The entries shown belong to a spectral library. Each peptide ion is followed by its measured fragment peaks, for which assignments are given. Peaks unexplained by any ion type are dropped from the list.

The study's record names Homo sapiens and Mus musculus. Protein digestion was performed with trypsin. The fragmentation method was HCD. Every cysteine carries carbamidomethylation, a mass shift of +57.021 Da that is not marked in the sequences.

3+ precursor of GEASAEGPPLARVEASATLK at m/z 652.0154
129.102   0.43 "y_1-H2O+";
130.086   0.17 "y_1-NH3+";
145.096   0.09 "internal-AT-CO";
147.113   0.38 "y_1+";
159.075   0.43 "a_2+";
173.090   0.13 "internal-AT";
187.071   0.71 "b_2+";
201.085   0.09 "internal-EA";
240.097   0.06 "b_3-H2O+";
258.108   0.28 "b_3+";
260.194   0.13 "y_2+";
327.127   0.11 "b_4-H2O+";
345.136   0.08 "b_4+";
361.243   0.07 "y_3+";
676.897   0.49 "y_13++";
696.399   0.06 "y_14-H2O++";
705.408   1.00 "y_14++";
769.929   0.67 "y_15++";
805.447   0.50 "y_16++";
848.963   0.47 "y_17++";
875.478   0.06 "y_18-H2O++";
884.483   0.36 "y_18++"
Match confidence: fairly high, 90%

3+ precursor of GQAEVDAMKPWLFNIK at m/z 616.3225
120.081   0.91 "imm(F)";
129.102   1.00 "y_1-H2O+";
130.086   0.31 "y_1-NH3+";
147.113   0.53 "y_1+";
159.092   0.12 "imm(W)";
169.061   0.32 "b_2-NH3+";
186.087   0.57 "b_2+";
459.265   0.18 "y_7++";
681.860   0.12 "y_11++";
722.395   0.11 "y_12-H2O++";
731.402   0.21 "y_12++";
794.393   0.10 "b_14++";
795.932   0.10 "y_13++";
831.435   0.19 "y_14++";
917.523   0.68 "y_7+";
1045.611   0.13 "y_8+"
Match confidence: high, 99%

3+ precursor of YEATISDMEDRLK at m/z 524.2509
129.102   0.09 "y_1-H2O+";
130.086   0.05 "y_1-NH3+";
136.076   1.00 "imm(Y)";
145.097   0.04 "internal-AT-CO";
147.112   0.11 "y_1+";
155.081   0.03 "internal-AT-H2O";
173.092   0.12 "internal-AT";
173.129   0.03 "internal-IS-CO";
187.144   0.16 "internal-TI-CO";
201.124   0.05 "internal-IS";
215.139   0.05 "internal-TI";
265.118   0.38 "a_2+";
293.113   0.16 "b_2+";
364.148   0.02 "b_3+";
396.208   0.05 "y_6++";
416.297   0.06 "y_3+";
497.234   0.13 "y_8++";
531.319   0.06 "y_4+";
553.777   0.11 "y_9++";
595.295   0.03 "y_10-H2O++";
604.300   0.08 "y_10++";
630.815   0.04 "y_11-H2O++";
639.821   0.23 "y_11++";
660.370   0.09 "y_5+";
695.341   0.06 "y_12-H2O++";
704.339   0.10 "y_12++";
791.408   0.16 "y_6+";
906.435   0.17 "y_7+";
975.452   0.05 "y_8-H2O+";
993.464   0.58 "y_8+";
1106.548   0.10 "y_9+";
1207.597   0.03 "y_10+"
Match confidence: high, 99%